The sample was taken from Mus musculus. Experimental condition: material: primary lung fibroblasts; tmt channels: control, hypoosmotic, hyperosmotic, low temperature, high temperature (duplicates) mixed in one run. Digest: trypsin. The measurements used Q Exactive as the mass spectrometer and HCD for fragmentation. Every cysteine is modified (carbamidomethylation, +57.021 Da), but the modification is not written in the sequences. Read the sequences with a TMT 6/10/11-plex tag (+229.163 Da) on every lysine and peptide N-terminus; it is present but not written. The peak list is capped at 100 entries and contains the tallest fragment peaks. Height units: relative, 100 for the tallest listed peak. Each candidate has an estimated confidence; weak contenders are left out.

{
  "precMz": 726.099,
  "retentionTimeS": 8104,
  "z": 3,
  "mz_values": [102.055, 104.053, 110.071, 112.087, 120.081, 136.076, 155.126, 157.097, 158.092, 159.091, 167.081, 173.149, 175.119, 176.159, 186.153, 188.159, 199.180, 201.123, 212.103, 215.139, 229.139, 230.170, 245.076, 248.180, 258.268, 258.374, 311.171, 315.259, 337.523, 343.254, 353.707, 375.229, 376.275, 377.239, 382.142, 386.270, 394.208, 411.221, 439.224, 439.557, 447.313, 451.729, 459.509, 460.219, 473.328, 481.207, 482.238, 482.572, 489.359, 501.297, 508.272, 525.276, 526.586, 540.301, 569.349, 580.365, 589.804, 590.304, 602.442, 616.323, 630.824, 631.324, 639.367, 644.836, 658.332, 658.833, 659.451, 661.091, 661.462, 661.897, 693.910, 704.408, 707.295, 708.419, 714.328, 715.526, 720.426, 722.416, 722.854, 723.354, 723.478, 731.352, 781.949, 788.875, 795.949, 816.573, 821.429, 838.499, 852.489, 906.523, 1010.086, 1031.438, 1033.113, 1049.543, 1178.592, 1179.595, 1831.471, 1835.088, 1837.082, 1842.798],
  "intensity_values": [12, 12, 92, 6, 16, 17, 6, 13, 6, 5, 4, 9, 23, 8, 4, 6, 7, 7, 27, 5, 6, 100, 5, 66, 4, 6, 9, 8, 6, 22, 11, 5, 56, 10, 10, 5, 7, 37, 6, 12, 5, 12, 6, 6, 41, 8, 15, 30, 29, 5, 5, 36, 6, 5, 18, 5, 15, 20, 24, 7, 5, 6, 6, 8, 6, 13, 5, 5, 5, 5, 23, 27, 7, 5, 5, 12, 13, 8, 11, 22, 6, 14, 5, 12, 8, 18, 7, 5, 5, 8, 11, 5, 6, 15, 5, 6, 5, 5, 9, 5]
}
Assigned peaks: [(376.275, "y1 +K"), (489.359, "y2 +L"), (602.442, "y3 +I"), (715.526, "y4 +I"), (816.573, "y5 +T"), (343.254, "b1 +I"), (569.349, "b3 +PE"), (353.707, "b4^2+ +H"), (821.429, "b5 +D"), (411.221, "b5^2+"), (1049.543, "b7 +LD"), (525.276, "b7^2+"), (630.824, "b9^2+ +PN"), (315.259, "a1"), (311.171, "int(PNV)"), (707.295, "int(PEHDLD)"), (102.055, "E immonium"), (110.071, "H immonium"), (230.170, "intact tag"), (631.324, "b9^2+ isotope")]
Suggested sequence: IPEHDLDPNVTIILK with an M+1 precursor - 0.90
Mods: only the fixed ones; Molecular formula: C94[13C]8H169N21[15N]2O28; Intensity explained: 39%; Bonds covered: 11 of 14; Precursor neutral mass: 2175.275 Da (M+1 peak); Order taken from the database: P2-E3, L6-D7, P8-N9